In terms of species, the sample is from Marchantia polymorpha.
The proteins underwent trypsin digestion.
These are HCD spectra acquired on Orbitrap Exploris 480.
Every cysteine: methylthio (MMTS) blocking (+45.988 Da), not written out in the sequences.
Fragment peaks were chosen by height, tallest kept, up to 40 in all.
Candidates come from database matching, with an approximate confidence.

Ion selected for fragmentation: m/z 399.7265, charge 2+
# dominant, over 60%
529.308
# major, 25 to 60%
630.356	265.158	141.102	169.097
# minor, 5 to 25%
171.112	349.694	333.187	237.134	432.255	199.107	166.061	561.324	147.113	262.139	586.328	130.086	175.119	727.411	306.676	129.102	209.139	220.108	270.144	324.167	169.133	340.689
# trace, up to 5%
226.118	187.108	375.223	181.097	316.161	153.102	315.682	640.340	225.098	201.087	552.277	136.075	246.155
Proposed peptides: {"APTPVSAR": "99%"}
Mods: none; Formula: C34H59N11O11; Calculated mass: 797.4396 Da; Error: -1.4 ppm; Explained intensity: 67%; Bonds covered: 7 of 7; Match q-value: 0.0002
Interpreted peaks: 175.119: y1 | 246.155: y2 | 333.187: y3 | 432.255: y4 | 529.308: y5 | 265.158: y5++ | 630.356: y6 | 315.682: y6++ | 727.411: y7 | 169.097: b2 | 270.144: b3 | 316.161: y3-NH3 | 306.676: y6-H2O++ | 141.102: a2 | 171.112: internal PT-CO | 181.097: internal PT-H2O | 187.108: internal VS | 199.107: internal PT